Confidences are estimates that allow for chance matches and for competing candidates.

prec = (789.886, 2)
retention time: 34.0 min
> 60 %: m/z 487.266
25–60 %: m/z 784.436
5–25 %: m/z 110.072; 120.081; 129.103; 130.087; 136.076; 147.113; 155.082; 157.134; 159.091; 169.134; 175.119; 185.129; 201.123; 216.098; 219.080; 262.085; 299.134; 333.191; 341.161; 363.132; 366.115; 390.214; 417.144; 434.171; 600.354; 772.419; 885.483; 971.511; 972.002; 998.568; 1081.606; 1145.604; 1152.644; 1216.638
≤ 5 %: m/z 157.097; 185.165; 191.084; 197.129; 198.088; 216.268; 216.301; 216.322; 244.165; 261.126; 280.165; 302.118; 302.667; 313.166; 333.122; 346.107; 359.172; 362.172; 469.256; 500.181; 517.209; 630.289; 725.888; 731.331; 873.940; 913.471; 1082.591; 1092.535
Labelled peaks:
147.113 → y1
333.191 → y2
390.214 → y3
487.266 → y4
600.354 → y5
784.436 → y7
885.483 → y8
998.568 → y9
1145.604 → y10
1216.638 → y11
216.098 → b2
363.132 → b3
434.171 → b4
129.103 → y1-H2O
130.087 → y1-NH3
469.256 → y4-H2O
1081.606 → y10-CH4SO
1152.644 → y11-CH4SO
198.088 → b2-H2O
299.134 → b3-CH4SO
346.107 → b3-NH3
417.144 → b4-NH3
517.209 → b5-CH4SO
630.289 → b6-CH4SO
155.082 → internal-PG
191.084 → internal-M[+15.9949]A-CO
201.123 → internal-SL
219.080 → internal-M[+15.9949]A
261.126 → internal-M[+15.9949]L
262.085 → internal-NM[+15.9949]
333.122 → internal-NM[+15.9949]A
341.161 → internal-PGW
362.172 → internal-M[+15.9949]LT
366.115 → internal-M[+15.9949]AM[+15.9949]
159.091 → immonium W
Peptide: TNM[+15.9949]AM[+15.9949]LTPSLPGWK (99%)
Chemical formula: C69H111N17O21S2
Calculated monoisotopic mass: 1577.7582 Da
Bonds covered: 11 of 13
Measured neutral mass: 1577.757 Da
Order not fixed by the main ion series: T1-N2, P8-S9

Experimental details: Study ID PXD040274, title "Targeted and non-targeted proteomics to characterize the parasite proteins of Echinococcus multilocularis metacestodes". Sample origin: Echinococcus multilocularis. Sample conditions: material: metacestode vesicle tissue; method: nanoLC C18, Q Exactive, data-dependent label-free. Proteolytic enzyme: trypsin. Fragmentation mode: HCD.